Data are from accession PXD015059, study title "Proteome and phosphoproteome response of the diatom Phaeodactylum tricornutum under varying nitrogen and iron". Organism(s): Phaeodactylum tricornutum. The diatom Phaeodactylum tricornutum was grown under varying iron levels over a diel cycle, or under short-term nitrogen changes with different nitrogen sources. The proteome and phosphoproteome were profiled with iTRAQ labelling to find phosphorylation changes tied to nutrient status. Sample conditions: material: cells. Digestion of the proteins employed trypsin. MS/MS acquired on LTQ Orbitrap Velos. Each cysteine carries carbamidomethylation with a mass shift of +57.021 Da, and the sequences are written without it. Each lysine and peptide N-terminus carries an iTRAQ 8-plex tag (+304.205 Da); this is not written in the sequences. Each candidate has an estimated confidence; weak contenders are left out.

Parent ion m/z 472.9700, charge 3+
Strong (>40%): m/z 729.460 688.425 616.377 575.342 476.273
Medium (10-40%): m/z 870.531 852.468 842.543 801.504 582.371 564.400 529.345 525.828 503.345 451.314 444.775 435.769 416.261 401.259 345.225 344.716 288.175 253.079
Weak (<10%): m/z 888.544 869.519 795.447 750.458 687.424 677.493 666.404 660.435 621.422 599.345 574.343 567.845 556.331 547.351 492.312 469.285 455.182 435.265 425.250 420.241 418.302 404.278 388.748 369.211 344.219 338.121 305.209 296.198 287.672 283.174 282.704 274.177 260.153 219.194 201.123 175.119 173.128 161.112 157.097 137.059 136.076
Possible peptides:
  GNVLISIAGIR	0.90
Mass error: +8.1 ppm | Matched intensity: 60% | Bonds covered: 8 of 10 | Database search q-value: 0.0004 | Protein match: Uncharacterized protein (PTTT1_LOCUS42083, A0A8J9SCA4) | Location: 235-245 | Precursor neutral mass: 1415.888 Da | Order not fixed by the main ion series: G1-N2, G9-I10
Interpreted peaks: 175.119 [y1], 345.225 [y3], 416.261 [y4], 529.345 [y5], 616.377 [y6], 729.460 [y7], 842.543 [y8], 476.273 [b2], 575.342 [b3], 688.425 [b4], 801.504 [b5], 888.544 [b6], 599.345 [y6-NH3], 870.531 [b6-H2O], 547.351 [a3], 660.435 [a4], 173.128 [IS-CO internal], 201.123 [IS internal]